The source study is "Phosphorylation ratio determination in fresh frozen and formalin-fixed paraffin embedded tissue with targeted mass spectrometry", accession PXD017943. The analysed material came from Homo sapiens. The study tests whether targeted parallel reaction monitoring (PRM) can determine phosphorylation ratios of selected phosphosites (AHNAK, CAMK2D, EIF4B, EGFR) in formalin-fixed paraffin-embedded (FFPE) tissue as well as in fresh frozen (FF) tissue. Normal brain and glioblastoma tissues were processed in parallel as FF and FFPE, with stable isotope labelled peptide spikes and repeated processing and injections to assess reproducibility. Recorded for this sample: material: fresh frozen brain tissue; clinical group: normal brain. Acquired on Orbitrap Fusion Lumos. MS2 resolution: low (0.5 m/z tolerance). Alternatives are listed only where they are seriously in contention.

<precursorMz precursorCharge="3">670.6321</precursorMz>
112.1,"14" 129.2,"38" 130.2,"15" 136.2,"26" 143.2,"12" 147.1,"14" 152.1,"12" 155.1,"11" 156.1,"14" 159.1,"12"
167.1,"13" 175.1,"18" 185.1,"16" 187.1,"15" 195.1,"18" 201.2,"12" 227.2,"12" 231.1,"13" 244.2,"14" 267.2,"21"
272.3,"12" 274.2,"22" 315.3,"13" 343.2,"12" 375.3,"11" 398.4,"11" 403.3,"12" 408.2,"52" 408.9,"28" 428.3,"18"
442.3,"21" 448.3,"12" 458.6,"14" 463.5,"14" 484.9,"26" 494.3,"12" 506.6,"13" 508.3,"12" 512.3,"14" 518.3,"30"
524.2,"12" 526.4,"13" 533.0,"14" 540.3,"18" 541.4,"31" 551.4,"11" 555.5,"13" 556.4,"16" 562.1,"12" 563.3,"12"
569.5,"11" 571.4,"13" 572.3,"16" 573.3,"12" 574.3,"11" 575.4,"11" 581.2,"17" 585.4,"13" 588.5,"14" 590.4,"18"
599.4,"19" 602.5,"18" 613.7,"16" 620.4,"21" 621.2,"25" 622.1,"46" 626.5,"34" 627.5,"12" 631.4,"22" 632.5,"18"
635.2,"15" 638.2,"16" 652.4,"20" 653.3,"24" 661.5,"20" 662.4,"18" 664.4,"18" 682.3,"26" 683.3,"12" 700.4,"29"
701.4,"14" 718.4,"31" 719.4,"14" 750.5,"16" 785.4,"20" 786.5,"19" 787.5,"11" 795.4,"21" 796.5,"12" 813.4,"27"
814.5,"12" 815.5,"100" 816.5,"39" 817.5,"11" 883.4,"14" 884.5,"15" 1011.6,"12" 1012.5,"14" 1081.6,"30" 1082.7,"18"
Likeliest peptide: GHSETSTLSS(ph)QPSIDEVR, 0.75; or GHSETSTLS(ph)SQPSIDEVR, 0.20
Too few site-determining ions to place the modification firmly.
Source protein: UPF0606 protein KIAA1549L (KIAA1549L, Q6ZVL6)
Protein positions: 1534-1551
Measured neutral mass: 2008.874 Da
Assigned peaks for the first candidate: {"815.5": "y7", "408.2": "y7^2", "816.5": "y7 13C", "718.4": "y6", "518.3": "y4", "700.4": "b7", "813.4": "b8", "682.3": "b7-18", "274.2": "y2", "631.4": "y5", "795.4": "b8-18 or b15-18^2", "599.4": "y10^2 or b6", "195.1": "b2", "175.1": "y1", "512.3": "b5", "719.4": "y6 13C", "403.3": "y3", "814.5": "b8 13C", "494.3": "b5-18", "683.3": "b7-18 13C"}